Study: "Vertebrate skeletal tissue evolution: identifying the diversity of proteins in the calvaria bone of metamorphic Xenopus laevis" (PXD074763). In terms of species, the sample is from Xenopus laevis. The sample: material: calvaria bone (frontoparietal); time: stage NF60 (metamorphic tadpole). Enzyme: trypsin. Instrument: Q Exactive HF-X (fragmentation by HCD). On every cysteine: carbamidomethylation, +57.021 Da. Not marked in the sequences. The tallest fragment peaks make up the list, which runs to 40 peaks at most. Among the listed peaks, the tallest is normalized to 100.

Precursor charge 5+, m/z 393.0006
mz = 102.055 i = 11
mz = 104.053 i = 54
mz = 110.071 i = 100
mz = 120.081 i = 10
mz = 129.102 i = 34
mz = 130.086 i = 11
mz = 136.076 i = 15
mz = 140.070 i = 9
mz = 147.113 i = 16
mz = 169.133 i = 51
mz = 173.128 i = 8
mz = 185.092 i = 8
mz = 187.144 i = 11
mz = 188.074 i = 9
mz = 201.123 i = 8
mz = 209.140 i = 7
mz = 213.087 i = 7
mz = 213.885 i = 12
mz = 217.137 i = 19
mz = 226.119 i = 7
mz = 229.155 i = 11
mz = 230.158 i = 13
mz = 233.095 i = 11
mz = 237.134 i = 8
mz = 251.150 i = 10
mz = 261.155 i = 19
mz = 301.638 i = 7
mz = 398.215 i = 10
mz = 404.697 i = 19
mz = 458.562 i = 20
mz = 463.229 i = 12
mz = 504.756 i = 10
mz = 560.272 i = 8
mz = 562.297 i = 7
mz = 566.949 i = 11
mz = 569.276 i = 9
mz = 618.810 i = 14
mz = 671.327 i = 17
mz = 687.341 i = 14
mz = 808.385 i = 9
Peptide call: LMETLHVESLHCLHNK, probability 99%
Theoretical neutral mass: 1959.9659 Da
Precursor mass error: +0.4 ppm
Explained intensity: 67%
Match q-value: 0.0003
From protein: Alpha-2-antiplasmin isoform X1 (serpinf2.L, A0A1L8HD88)
Location: 265-280
Organism: Xenopus laevis
Precursor neutral mass: 1959.967 Da
Fragment assignments: 102.055 (imm. E) | 104.053 (imm. M) | 110.071 (imm. H) | 129.102 (y1-H2O) | 130.086 (y1-NH3) | 147.113 (y1) | 173.128 (int. SL-CO) | 201.123 (int. SL) | 209.140 (int. HV-CO) | 217.137 (a2) | 237.134 (int. HV) | 251.150 (int. LH) | 261.155 (y2) | 398.215 (y3) | 404.697 (y6++) | 458.562 (y11+++) | 504.756 (y8++) | 560.272 (y9-H2O++) | 569.276 (y9++) | 618.810 (y10++) | 671.327 (y5) | 687.341 (y11++) | 808.385 (y6)